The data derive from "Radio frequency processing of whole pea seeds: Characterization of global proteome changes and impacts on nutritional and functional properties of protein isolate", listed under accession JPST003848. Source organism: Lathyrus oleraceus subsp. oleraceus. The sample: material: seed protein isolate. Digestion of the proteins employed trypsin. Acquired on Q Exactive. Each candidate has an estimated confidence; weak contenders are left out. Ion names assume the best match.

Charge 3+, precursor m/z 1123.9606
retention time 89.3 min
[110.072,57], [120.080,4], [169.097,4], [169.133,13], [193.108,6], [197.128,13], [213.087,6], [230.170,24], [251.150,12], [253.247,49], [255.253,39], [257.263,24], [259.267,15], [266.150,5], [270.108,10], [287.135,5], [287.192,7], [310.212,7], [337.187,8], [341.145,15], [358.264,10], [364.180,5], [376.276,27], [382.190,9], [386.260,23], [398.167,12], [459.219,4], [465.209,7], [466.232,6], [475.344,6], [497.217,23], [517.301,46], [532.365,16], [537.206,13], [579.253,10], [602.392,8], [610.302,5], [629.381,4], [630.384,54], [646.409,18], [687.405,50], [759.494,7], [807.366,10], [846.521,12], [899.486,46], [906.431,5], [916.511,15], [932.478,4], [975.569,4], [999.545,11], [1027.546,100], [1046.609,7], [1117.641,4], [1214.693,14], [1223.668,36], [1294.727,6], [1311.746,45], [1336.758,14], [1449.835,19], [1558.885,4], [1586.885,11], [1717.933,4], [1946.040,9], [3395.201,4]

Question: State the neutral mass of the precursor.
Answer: 3368.860 Da, found by subtracting 1.00728 from the m/z and multiplying the difference by 3.

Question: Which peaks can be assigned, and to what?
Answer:
376.28  y1 +K[+229.1629]
475.34  y2 +V
532.37  y3 +G
646.41  y4 +N
759.49  y5 +L
846.52  y6 +S
975.57  y7 +E
1046.61  y8 +A
1117.64  y9 +A
1214.69  y10 +P
1311.75  y11 +P
287.19  b1 +[+229.1629]-G
386.26  b2 +V
517.30  b3 +M
630.38  b4 +L
687.41  b5 +G
899.49  b7 +PD
1027.55  b8 +Q
1223.67  b10 +PV
1336.76  b11 +I
1449.84  b12 +L
1586.89  b13 +H
1717.93  b14 +M
1946.04  b16 +LD
629.38  y4-NH3
1294.73  y11-NH3
358.26  a2
602.39  a4
999.55  a8
169.10  int. PA
169.13  int. PV-CO
197.13  int. PV
213.09  int. PD
251.15  int. LH
266.15  int. PPA
270.11  int. GPD
310.21  int. PVI
337.19  int. PPAA
341.15  int. PDQ
382.19  int. LHM
398.17  int. GPDQ
466.23  int. PPAAE
497.22  int. HMLD
110.07  immonium H
230.17  whole tag

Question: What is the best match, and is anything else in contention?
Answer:
  [+229.1629]-GVMLGPDQPVILHMLDIPPAAESLNGVK[+229.1629] (confident, 99%)

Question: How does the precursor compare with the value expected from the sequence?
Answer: Compared with the calculated m/z (1123.9608), the error amounts to -0.2 ppm.